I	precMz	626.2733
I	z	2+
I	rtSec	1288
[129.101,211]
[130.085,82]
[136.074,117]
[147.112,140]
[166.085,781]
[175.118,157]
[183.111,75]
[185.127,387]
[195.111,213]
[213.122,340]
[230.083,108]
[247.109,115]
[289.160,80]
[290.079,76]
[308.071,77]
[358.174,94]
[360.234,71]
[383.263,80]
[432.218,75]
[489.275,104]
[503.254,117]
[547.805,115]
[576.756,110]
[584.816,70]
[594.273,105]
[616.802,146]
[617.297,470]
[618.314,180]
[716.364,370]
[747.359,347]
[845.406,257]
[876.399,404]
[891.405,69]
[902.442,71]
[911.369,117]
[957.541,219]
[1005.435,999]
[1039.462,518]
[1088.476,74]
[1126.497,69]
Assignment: VM[Oxidation]C[Carbamidomethyl]EVNAE[Methyl]NR (confidence 90%)
Modifications: oxidation on M2, carbamidomethylation on C3 and methylation on E8 | Mass error: -5.0 ppm | Share of listed intensity explained: 35% | Cleavages seen: 8 of 9 | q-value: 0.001 | From protein: Small ribosomal subunit protein uS9 (rpsI, A5FJH0) | Residues: 84-93 | Species: Flavobacterium johnsoniae | Neutral mass: 1250.532 Da | Order taken from the database: V1-M2
Fragment ions: y8 at 1005.435 | y5 at 617.297 | y6 at 716.364 | y7 at 845.406 | y1 at 175.118 | y4 at 503.254 | b2 at 247.109 | precursor-CH4SO++ at 594.273 | y2 at 289.160 | y3 at 432.218 | b2-CH4SO at 183.111 | y9-CH4SO at 1088.476

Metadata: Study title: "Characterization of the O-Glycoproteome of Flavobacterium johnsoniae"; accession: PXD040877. The sample under study is from Flavobacterium johnsoniae UW101. Cleaved with trypsin. The instrument in this experiment was Orbitrap Fusion Lumos.